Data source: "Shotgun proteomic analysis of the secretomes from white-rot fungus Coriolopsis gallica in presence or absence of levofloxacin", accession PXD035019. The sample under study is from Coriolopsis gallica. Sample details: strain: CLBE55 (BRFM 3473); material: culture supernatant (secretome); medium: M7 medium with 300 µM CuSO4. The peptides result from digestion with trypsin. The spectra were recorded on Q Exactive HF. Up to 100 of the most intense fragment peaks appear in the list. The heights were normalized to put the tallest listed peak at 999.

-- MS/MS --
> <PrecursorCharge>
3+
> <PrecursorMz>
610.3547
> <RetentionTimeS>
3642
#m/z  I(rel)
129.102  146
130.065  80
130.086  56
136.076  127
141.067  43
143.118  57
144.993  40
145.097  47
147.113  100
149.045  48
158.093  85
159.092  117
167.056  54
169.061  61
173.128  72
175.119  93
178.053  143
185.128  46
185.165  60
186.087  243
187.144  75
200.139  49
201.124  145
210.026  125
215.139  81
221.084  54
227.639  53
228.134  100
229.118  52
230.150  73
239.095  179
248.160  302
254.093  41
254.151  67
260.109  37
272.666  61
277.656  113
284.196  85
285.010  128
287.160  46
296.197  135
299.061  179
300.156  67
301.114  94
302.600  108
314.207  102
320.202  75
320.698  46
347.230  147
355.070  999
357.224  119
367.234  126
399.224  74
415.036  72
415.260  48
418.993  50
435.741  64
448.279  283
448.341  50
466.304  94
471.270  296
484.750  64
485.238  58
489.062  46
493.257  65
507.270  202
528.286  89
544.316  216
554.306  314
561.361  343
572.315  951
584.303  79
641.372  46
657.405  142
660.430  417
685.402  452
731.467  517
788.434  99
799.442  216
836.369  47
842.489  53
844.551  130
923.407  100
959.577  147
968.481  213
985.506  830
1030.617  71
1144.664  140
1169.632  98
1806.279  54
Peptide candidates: {"RSINTLNADLAVITVTK": "confident, 99%"}
Modified residues: none
Mass error: +0.3 ppm
Cleavages seen: 14 of 16
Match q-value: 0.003
Cleavage: one end was not made by the enzyme
Order taken from the database: R1-I3
Assigned peaks:
b5	572.315
b9	985.506
y7	731.467
b6	685.402
y6	660.430
y5	561.361
b5-H2O	554.306
y2	248.160
b4	471.270
y4	448.279
int. NA	186.087
b7	799.442
a5	544.316
b9-NH3	968.481
y9	959.577
y3	347.230
y1-H2O	129.102
int. SI	201.124
a6	657.405
y11	1144.664
int. VIT-H2O	296.197
y8	844.551
b3	357.224
b5-H2O 2+	277.656
int. VIT	314.207
int. IN	228.134
y1	147.113
b11	1169.632
int. NAD	301.114
int. NA-CO	158.093
int. LAV	284.196
int. TL	215.139
int. TL-CO	187.144
int. DLAV	399.224
y2-H2O	230.150
int. SI-CO	173.128
y10	1030.617
int. ADL	300.156
b9 2+	493.257
b8 2+	435.741
y1-NH3	130.086
int. DL	229.118
int. IN-CO	200.139
int. ITVT	415.260
int. LA	185.128